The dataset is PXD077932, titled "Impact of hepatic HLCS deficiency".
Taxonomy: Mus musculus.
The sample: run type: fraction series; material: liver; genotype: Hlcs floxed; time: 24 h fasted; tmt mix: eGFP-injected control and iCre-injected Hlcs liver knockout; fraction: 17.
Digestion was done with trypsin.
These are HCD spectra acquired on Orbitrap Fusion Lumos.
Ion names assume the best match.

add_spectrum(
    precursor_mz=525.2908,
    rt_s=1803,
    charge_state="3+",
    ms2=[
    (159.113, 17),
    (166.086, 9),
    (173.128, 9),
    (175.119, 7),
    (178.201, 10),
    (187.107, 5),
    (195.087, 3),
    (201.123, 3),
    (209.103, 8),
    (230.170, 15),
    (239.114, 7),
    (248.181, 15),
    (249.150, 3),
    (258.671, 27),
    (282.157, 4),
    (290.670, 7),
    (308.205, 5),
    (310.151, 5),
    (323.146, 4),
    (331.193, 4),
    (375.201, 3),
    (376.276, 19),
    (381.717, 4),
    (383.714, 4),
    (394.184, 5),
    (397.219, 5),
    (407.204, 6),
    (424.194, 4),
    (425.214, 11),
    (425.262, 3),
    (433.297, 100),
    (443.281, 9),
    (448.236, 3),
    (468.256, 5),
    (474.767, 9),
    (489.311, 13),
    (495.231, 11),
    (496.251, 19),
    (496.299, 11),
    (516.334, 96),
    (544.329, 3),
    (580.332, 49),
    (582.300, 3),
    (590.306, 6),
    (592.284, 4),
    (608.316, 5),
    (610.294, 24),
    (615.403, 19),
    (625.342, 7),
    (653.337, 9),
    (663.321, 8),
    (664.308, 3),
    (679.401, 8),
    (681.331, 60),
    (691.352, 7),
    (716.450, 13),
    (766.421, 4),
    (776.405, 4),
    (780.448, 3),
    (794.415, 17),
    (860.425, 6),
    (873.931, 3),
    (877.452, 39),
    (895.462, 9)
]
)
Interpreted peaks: 376.276 -> y1 +K(+229.16); 433.297 -> y2 +G; 580.332 -> y3 +M(+15.99); 290.670 -> y3^2; 679.401 -> y4 +V; 780.448 -> y5 +T; 187.107 -> b2 +SV; 425.214 -> b4 +TH; 496.251 -> b5 +A; 610.294 -> b6 +N; 681.331 -> b7 +A; 794.415 -> b8 +L; 895.462 -> b9 +T; 448.236 -> b9^2; 516.334 -> y3-64; 258.671 -> y3-64^2; 282.157 -> y3-17^2; 615.403 -> y4-64; 716.450 -> y5-64; 407.204 -> b4-18; 592.284 -> b6-18; 663.321 -> b7-18; 664.308 -> b7-17; 776.405 -> b8-18; 877.452 -> b9-18; 159.113 -> a2; 397.219 -> a4; 468.256 -> a5; 582.300 -> a6; 653.337 -> a7; 766.421 -> a8; 173.128 -> int. VT-28; 201.123 -> int. VT; 209.103 -> int. HA; 239.114 -> int. TH; 310.151 -> int. THA; 323.146 -> int. HAN; 394.184 -> int. HANA; 424.194 -> int. THAN; 230.170 -> cleaved tag
Rank 1: SVTHANALTVM(+15.99)GK(+229.16) (prob. 0.99)
Calculated mass: 1572.8497 Da; Cleavages seen: 10 of 12; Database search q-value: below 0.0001; Neutral mass: 1572.851 Da; Order not shown by the fragments: S1-V2, T3-H4